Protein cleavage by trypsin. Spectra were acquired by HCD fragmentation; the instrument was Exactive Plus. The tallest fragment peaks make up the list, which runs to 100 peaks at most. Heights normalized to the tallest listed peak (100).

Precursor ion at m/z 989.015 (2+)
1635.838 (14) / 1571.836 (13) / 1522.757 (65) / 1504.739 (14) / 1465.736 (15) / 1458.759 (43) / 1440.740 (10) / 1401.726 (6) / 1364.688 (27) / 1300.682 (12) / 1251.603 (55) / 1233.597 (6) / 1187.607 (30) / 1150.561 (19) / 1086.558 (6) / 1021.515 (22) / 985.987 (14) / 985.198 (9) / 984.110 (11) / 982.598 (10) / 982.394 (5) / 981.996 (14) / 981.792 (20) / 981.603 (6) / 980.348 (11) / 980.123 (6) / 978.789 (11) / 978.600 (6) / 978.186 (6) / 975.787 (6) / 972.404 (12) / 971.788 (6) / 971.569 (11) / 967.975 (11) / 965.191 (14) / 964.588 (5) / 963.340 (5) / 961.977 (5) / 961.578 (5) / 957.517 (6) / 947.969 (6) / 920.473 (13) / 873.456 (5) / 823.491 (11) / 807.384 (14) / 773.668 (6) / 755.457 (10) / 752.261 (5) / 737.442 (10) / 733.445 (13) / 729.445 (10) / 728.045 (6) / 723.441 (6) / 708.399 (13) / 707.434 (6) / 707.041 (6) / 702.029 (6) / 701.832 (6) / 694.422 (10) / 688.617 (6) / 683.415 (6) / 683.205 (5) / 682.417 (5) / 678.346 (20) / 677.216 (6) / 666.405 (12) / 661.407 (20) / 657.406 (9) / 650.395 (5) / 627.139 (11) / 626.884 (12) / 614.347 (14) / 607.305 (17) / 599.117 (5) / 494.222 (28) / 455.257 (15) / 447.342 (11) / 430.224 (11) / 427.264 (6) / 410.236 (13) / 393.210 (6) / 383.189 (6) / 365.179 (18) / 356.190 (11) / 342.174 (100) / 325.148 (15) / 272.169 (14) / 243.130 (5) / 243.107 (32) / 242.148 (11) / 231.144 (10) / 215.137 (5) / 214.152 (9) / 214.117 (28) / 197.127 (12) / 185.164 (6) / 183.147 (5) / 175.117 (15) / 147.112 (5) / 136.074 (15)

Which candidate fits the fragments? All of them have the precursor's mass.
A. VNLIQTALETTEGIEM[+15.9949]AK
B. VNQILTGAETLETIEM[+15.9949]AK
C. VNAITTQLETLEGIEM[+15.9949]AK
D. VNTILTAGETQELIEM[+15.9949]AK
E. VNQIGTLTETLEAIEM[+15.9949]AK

Answer: E
The number of matched b and y ions is 5 for A, 10 for B, 5 for C, 5 for D and 17 for E.

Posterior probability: 0.99
Identified fragments: y1+ at 147.112; internal TL-H2O at 197.127; b2+ at 214.117; internal QI-CO at 214.152; internal TL at 215.137; internal QI at 242.148; internal NQ at 243.107; internal LE at 243.130; b3-NH3+ at 325.148; b3+ at 342.174; internal NQI at 356.190; y3+ at 365.179; a4+ at 427.264; y4-CH4SO+ at 430.224; b4+ at 455.257; y4+ at 494.222; y5+ at 607.305; y6-CH4SO+ at 614.347; y6+ at 678.346; b7-H2O+ at 708.399; y7+ at 807.384; y16-H2O++ at 873.456; y8+ at 920.473; y9-CH4SO+ at 957.517; y9+ at 1021.515; y10-CH4SO+ at 1086.558; y10+ at 1150.561; y11-CH4SO+ at 1187.607; y11-H2O+ at 1233.597; y11+ at 1251.603; y12-CH4SO+ at 1300.682; y12+ at 1364.688; y14-CH4SO+ at 1458.759; y13+ at 1465.736; y14-H2O+ at 1504.739; y14+ at 1522.757; y15-CH4SO+ at 1571.836; y15+ at 1635.838